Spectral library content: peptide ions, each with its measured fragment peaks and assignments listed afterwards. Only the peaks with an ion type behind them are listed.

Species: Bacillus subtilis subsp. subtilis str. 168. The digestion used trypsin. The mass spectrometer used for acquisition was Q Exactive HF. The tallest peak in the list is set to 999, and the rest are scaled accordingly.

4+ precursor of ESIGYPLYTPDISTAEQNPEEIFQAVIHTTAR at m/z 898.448
101.0714	103	immonium Q
102.0553	115	a1
120.0809	230	immonium F
136.0757	734	immonium Y
173.0922	95	internal-TA
175.1190	174	y1
183.1492	386	internal-PL-CO
189.0870	130	a2
193.0973	149	internal-GY-CO
199.0713	164	b2-H2O
199.1078	147	internal-TP
201.0869	101	internal-AE
201.1234	132	internal-SI
211.1441	532	internal-PL
213.0870	524	internal-PD
217.0819	224	b2
221.0921	145	internal-GY
227.1026	222	internal-PE
240.0978	95	internal-EQ-H2O
243.1089	134	internal-QN
258.1085	93	internal-EQ
265.1181	115	internal-YT
312.1551	384	b3-H2O
314.1345	120	internal-TPD
326.1707	300	internal-PDI
347.2034	147	y3
356.1451	339	internal-PEE
369.1766	496	b4-H2O
374.2070	245	internal-YPL
387.1867	183	b4
413.2025	100	internal-PDIS
427.2191	114	internal-TPDI
430.1967	99	internal-TAEQ
448.2509	193	y4
469.2287	130	internal-PEEI
470.1879	83	internal-NPEE
475.2551	377	internal-PLYT
522.2559	356	a5
532.2403	516	b5-H2O
537.9551	100	y14+++
550.2509	632	b5
585.3106	462	y5
685.3505	82	y18+++
687.3345	170	internal-PLYTPD
698.3943	340	y6
748.0419	84	y20+++
760.3904	122	b7
797.4623	231	y7
806.4283	999	y14++
856.4300	482	y23+++
863.4498	479	y15++
868.4995	251	y8
890.1126	270	y24+++
905.4387	86	b8-H2O
918.9686	107	y16-NH3++
923.4509	202	b8
927.4787	327	y16++
982.9964	86	y17-H2O++
992.0004	679	y17++
996.5588	200	y9
1006.4889	98	b9-H2O
1014.5131	486	y27+++
1024.4980	256	b9
1027.5186	655	y18++
1069.5348	83	y19-NH3++
1078.0427	297	y19++
1121.5588	437	b10
1143.6270	461	y10
1236.5773	145	b11
1256.7094	142	y11
1284.1404	301	y23++
1385.7535	90	y12
1611.8518	227	y14
Confidence: 99%